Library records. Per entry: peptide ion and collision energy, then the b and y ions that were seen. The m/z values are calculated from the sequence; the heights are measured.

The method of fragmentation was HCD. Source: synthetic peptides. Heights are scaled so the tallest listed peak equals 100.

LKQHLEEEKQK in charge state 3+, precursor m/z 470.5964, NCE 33
```
147.113[25] = y1
275.171[22] = y2
310.698[18] = b5²⁺
375.219[16] = b6²⁺
452.243[15] = y7²⁺
507.304[31] = b4
520.772[43] = y8²⁺
532.309[29] = y4
584.801[40] = y9²⁺
632.338[16] = b10²⁺
648.849[100] = y10²⁺
661.352[32] = y5
790.394[53] = y6
903.478[31] = y7
1007.516[15] = b8
1040.537[19] = y8
```

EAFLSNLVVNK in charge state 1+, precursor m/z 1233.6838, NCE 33
```
147.113[4] = y1
201.087[12] = b2
261.156[32] = y2
348.155[57] = b3
360.224[35] = y3
459.293[55] = y4
461.239[23] = b4
548.271[14] = b5
572.377[28] = y5
662.314[46] = b6
686.420[20] = y6
773.452[31] = y7
775.398[100] = b7
874.467[36] = b8
886.536[9] = y8
973.535[9] = b9
1033.604[8] = y9
1087.578[3] = b10
1104.641[3] = y10
```

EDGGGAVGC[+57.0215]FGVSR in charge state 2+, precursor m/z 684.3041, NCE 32
```
175.119[4] = y1
245.077[2] = b2
262.151[9] = y2
361.219[2] = y3
418.241[11] = y4
487.178[5] = b6
565.309[10] = y5
725.340[11] = y6
782.361[100] = y7
881.430[50] = y8
952.467[12] = y9
1009.488[12] = y10
1066.510[7] = y11
1123.531[11] = y12
1238.558[1] = y13
```

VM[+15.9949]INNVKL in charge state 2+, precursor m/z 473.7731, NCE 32
```
132.102[27] = y1
247.111[68] = b2
260.197[86] = y2
359.265[11] = y3
360.195[10] = b3
473.308[17] = y4
474.238[19] = b4
587.351[52] = y5
588.281[49] = b5
687.349[16] = b6
700.435[100] = y6
847.471[55] = y7
```

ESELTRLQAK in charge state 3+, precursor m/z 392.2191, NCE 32
```
147.113[67] = y1
217.082[18] = b2
218.150[33] = y2
230.150[3] = y4²⁺
308.200[17] = y5²⁺
346.208[4] = y3
358.724[100] = y6²⁺
415.266[87] = y7²⁺
459.209[7] = b4
459.293[10] = y4
479.788[32] = y8²⁺
523.304[14] = y9²⁺
615.394[7] = y5
716.441[23] = y6
829.525[10] = y7
```

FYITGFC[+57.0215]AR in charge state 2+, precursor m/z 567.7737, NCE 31
```
175.119[4] = y1
246.156[2] = y2
311.139[52] = b2
356.166[1] = y6²⁺
406.187[4] = y3
424.223[3] = b3
525.271[2] = b4
553.255[7] = y4
610.277[45] = y5
711.324[100] = y6
824.408[83] = y7
987.472[10] = y8
```

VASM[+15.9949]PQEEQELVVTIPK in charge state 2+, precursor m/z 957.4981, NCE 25
```
147.113[2] = y1
171.113[2] = b2
244.166[56] = y2
258.145[9] = b3
357.250[7] = y3
405.180[32] = b4
458.297[17] = y4
557.366[18] = y5
630.292[5] = b6
656.434[7] = y6
755.412[88] = y13²⁺
759.334[3] = b7
769.518[3] = y7
828.929[19] = y14²⁺
872.445[18] = y15²⁺
888.377[3] = b8
898.561[4] = y8
907.964[4] = y16²⁺
1026.619[9] = y9
1145.478[6] = b10
1155.662[10] = y10
1258.562[8] = b11
1284.705[12] = y11
1357.630[11] = b12
1412.763[3] = y12
1456.699[6] = b13
1509.816[100] = y13
1557.746[2] = b14
```

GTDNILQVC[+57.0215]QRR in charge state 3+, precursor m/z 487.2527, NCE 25
```
159.076[11] = b2
175.119[1] = y1
274.103[1] = b3
310.158[1] = y4²⁺
359.693[5] = y5²⁺
388.146[3] = b4
423.722[16] = y6²⁺
480.264[88] = y7²⁺
501.230[4] = b5
536.806[20] = y8²⁺
593.827[34] = y9²⁺
643.320[5] = b11²⁺
651.341[100] = y10²⁺
```

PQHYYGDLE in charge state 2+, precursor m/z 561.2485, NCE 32
```
148.060[69] = y1
226.119[8] = b2
261.145[33] = y2
345.156[4] = b5²⁺
363.178[28] = b3
373.666[4] = b6²⁺
431.180[100] = b7²⁺
433.193[9] = y4
526.241[30] = b4
689.304[13] = b5
746.326[15] = b6
861.353[97] = b7
974.437[12] = b8
```